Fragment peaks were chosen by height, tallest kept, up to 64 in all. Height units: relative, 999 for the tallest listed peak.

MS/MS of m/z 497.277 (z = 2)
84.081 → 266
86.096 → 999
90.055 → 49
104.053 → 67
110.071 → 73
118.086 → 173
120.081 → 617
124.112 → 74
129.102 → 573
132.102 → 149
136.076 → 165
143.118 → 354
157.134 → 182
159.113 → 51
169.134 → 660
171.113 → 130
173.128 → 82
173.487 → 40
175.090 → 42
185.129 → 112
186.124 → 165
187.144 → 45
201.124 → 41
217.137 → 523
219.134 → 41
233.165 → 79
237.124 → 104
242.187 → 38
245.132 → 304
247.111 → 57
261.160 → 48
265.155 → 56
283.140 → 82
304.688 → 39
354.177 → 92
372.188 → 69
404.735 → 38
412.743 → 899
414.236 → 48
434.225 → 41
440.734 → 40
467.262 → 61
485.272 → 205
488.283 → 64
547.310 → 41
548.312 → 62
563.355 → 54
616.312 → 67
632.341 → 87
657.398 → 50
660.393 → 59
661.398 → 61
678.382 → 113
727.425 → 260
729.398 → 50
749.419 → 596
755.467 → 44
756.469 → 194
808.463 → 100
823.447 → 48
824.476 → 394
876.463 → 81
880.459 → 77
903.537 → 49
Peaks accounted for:
* 118.086 = y1
* 265.155 = y2
* 563.355 = y5
* 678.382 = y6
* 749.419 = y7
* 880.459 = y8
* 440.734 = y8^2
* 245.132 = b2
* 616.312 = b6
* 729.398 = b7
* 876.463 = b8
* 217.137 = a2
* 372.188 = int. ADGK
* 414.236 = int. DGKI
* 84.081 = imm. K-NH3
* 86.096 = imm. L/I
* 104.053 = imm. M
* 120.081 = imm. F
Candidates, best first:
1. LMADGKIFV, probability 99%
Modifications: none; Elemental formula: C46H76N10O12S; Calculated mass: 992.5365 Da; Share of listed intensity explained: 40%; From protein: E3 ubiquitin-protein ligase ZFP91 (ZFP91, Q96JP5); Position in protein: 528-536; Protein's organism: Homo sapiens; Order not fixed by the main ion series: G5-K6

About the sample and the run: Sample organism: Homo sapiens. Take into account that no protease digestion was applied to these peptides. Instrument used: Orbitrap Fusion. Fragmentation used: HCD.